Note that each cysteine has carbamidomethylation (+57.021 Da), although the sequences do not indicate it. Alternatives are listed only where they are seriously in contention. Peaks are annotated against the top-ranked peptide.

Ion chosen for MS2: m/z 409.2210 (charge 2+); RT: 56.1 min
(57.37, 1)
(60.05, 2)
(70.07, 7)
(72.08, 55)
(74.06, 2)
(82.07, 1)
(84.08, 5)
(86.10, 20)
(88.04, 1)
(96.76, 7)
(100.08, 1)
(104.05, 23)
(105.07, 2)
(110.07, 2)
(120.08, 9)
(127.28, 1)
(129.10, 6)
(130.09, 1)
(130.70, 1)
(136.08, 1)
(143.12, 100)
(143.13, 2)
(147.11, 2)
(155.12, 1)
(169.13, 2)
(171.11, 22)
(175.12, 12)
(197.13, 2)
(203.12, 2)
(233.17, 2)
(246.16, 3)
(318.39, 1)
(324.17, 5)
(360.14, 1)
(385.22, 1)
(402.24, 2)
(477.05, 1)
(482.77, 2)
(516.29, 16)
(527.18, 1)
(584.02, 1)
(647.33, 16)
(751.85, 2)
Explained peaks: y1 +R 175.12, y3 +NI 402.24, y4 +N 516.29, y5 +M 647.33, y5^2 324.17, b2 +AV 171.11, y3-NH3 385.22, a2 143.12, Imm-V 72.08, Imm-L/I 86.10, Imm-M 104.05
ID: AVMNNIR
Posterior probability: 0.80
Observed mass: 816.427 Da

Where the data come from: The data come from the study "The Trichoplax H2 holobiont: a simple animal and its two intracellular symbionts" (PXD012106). Source organism: Trichoplax sp. H2. Sample details: material: whole animals. Enzymatic digestion was performed using trypsin. For these measurements the instrument was Q Exactive and fragmentation was done by HCD.